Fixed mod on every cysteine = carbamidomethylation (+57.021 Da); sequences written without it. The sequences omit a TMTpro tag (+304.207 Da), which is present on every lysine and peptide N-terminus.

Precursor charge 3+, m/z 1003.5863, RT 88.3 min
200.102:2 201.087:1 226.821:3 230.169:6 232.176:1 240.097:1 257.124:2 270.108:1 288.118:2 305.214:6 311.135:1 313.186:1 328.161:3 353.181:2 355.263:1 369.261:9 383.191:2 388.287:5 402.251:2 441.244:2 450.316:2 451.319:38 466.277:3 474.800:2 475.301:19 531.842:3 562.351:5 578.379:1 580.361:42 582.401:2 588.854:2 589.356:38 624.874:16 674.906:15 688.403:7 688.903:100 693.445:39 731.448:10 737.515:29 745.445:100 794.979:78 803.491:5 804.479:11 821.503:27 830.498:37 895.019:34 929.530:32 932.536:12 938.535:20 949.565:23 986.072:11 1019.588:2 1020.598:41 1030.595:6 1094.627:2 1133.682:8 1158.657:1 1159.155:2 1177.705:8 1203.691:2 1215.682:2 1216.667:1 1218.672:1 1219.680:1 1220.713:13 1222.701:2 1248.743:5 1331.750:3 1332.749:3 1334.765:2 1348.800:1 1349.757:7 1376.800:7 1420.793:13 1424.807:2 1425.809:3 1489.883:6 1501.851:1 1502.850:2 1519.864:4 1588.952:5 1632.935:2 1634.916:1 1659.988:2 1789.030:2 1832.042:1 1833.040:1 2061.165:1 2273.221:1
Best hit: KPDLDAQLVAESIAQQLEK
Confidence in the match: secure, 99%
Molecular formula: C115[13C]21H229N27[15N]6O41 | Intensity explained: 91% | Cleavages seen: 17 of 18 | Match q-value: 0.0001 | Observed mass: 3007.737 Da
Assignments:
200.102 int(AQ)
201.087 int(AE)
257.124 int(QQ)
270.108 int(AES-18)
288.118 int(AES)
305.214 whole tag
313.186 int(AQL)
328.161 int(AQQ)
369.261 b1^2
402.251 y4-18^2
441.244 int(IAQQ)
451.319 y1
466.277 y5-18^2
475.301 b3^2
531.842 b4^2
562.351 y2-18
580.361 y2
589.356 b5^2
624.874 b6^2
688.903 b7^2
693.445 y3
737.515 b1
745.445 b8^2
794.979 b9^2
803.491 y4-18
804.479 y4-17
821.503 y4
830.498 b10^2
895.019 b11^2
929.530 b12-18^2
932.536 y5-17
938.535 b12^2
949.565 y5
986.072 b13-18^2
1020.598 y6
1030.595 b14^2
1094.627 b15^2
1133.682 y7
1158.657 b16^2
1159.155 b16^2+i
1177.705 b5
1203.691 y8-17
1220.713 y8
1248.743 b6
1331.750 y9-18
1332.749 y9-18+i
1348.800 a7
1349.757 y9
1376.800 b7
1420.793 y10
1489.883 b8
1501.851 y11-18
1502.850 y11-18+i
1519.864 y11
1588.952 b9
1632.935 y12
1659.988 b10
1789.030 b11
1832.042 y14
1833.040 y14+i

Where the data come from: The sample originates from Bdellovibrio bacteriovorus HD100. Sample conditions: strain: HD100 and K-12 MG1655; material: cell pellet; genotype: wild type; medium: Ca/HEPES buffer. The protein sample was treated with trypsin for digestion. Which instrument? Orbitrap Fusion Lumos.